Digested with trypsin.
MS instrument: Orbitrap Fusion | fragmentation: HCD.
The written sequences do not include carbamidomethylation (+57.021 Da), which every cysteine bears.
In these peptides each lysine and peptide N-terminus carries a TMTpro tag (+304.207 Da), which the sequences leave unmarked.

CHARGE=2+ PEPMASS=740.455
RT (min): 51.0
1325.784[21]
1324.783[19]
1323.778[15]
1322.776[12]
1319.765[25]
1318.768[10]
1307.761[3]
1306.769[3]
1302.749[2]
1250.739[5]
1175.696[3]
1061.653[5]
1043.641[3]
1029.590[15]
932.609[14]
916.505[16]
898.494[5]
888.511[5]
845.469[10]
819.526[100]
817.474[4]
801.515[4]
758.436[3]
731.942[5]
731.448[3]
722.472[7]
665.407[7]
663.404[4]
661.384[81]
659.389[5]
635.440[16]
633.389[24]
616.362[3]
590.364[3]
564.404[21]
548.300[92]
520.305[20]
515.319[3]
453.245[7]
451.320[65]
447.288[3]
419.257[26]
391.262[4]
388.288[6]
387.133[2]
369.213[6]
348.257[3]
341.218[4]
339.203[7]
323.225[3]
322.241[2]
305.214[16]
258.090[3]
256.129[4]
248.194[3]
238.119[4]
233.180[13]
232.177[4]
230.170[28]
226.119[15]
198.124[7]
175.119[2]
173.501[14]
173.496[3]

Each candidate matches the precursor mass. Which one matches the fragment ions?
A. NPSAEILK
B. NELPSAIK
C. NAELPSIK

B
Compare the matched b and y ions: 6 for A, 14 for B and 6 for C.

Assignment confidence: 99%
Peak assignments: 451.320 y1, 564.404 y2, 635.440 y3, 722.472 y4, 819.526 y5, 932.609 y6, 1061.653 y7, 419.257 b1, 548.300 b2, 661.384 b3, 758.436 b4, 845.469 b5, 916.505 b6, 1029.590 b7, 801.515 y5-H2O, 1043.641 y7-H2O, 898.494 b6-H2O, 391.262 a1, 520.305 a2, 633.389 a3, 817.474 a5, 888.511 a6, 731.448 parent-H2O(2+), 731.942 parent-NH3(2+), 238.119 internal PSA-H2O, 256.129 internal PSA, 369.213 internal LPSA, 305.214 intact tag